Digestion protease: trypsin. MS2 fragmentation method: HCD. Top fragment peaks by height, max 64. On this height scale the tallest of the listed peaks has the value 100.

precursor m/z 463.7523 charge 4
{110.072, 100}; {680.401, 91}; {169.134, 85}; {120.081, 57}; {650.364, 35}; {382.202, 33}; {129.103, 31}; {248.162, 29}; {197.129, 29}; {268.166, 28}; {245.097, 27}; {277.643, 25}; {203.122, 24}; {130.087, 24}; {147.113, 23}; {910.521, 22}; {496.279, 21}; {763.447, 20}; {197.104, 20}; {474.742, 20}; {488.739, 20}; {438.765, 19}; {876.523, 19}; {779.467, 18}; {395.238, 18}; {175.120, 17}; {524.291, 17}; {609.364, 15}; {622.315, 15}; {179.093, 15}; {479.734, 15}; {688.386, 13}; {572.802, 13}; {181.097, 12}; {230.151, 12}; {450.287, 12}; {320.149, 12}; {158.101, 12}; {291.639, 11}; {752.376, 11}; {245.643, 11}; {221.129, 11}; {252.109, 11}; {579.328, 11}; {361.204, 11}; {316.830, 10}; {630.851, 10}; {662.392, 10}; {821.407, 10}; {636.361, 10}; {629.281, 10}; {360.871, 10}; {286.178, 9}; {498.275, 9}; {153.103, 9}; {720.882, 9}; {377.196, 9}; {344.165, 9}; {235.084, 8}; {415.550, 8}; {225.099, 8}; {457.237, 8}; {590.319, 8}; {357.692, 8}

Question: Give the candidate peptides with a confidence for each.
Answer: PM(ox)VTHGLSHPVALTFTK, secure, 99%

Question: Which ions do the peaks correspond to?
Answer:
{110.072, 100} [Imm-H]; {680.401, 91} [y6+]; {169.134, 85} [internal-PV-CO]; {120.081, 57} [Imm-F]; {650.364, 35} [unassigned]; {382.202, 33} [unassigned]; {129.103, 31} [y1-H2O+]; {248.162, 29} [y2+]; {197.129, 29} [internal-PV]; {268.166, 28} [internal-PVA]; {245.097, 27} [b2+]; {277.643, 25} [unassigned]; {203.122, 24} [unassigned]; {130.087, 24} [y1-NH3+]; {147.113, 23} [y1+]; {910.521, 22} [unassigned]; {496.279, 21} [y4+]; {763.447, 20} [unassigned]; {197.104, 20} [internal-SH-CO]; {474.742, 20} [unassigned]; {488.739, 20} [b9++]; {438.765, 19} [y8++]; {876.523, 19} [y8+]; {779.467, 18} [y7+]; {395.238, 18} [unassigned]; {175.120, 17} [unassigned]; {524.291, 17} [unassigned]; {609.364, 15} [y5+]; {622.315, 15} [b12++]; {179.093, 15} [unassigned]; {479.734, 15} [b9-H2O++]; {688.386, 13} [unassigned]; {572.802, 13} [unassigned]; {181.097, 12} [b2-CH4SO+]; {230.151, 12} [y2-H2O+]; {450.287, 12} [unassigned]; {320.149, 12} [b6++]; {158.101, 12} [unassigned]; {291.639, 11} [b5++]; {752.376, 11} [b7+]; {245.643, 11} [unassigned]; {221.129, 11} [unassigned]; {252.109, 11} [unassigned]; {579.328, 11} [unassigned]; {361.204, 11} [unassigned]; {316.830, 10} [unassigned]; {630.851, 10} [unassigned]; {662.392, 10} [y6-H2O+]; {821.407, 10} [b8-H2O+]; {636.361, 10} [unassigned]; {629.281, 10} [unassigned]; {360.871, 10} [unassigned]; {286.178, 9} [internal-ALT]; {498.275, 9} [unassigned]; {153.103, 9} [unassigned]; {720.882, 9} [unassigned]; {377.196, 9} [unassigned]; {344.165, 9} [b3+]; {235.084, 8} [unassigned]; {415.550, 8} [unassigned]; {225.099, 8} [internal-SH]; {457.237, 8} [unassigned]; {590.319, 8} [unassigned]; {357.692, 8} [unassigned]

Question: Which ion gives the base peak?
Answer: At m/z 110.072 the ion is Imm-H, which denotes the immonium ion of histidine.

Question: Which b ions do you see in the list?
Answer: b2, b3, b5, b6, b7, b9 and b12.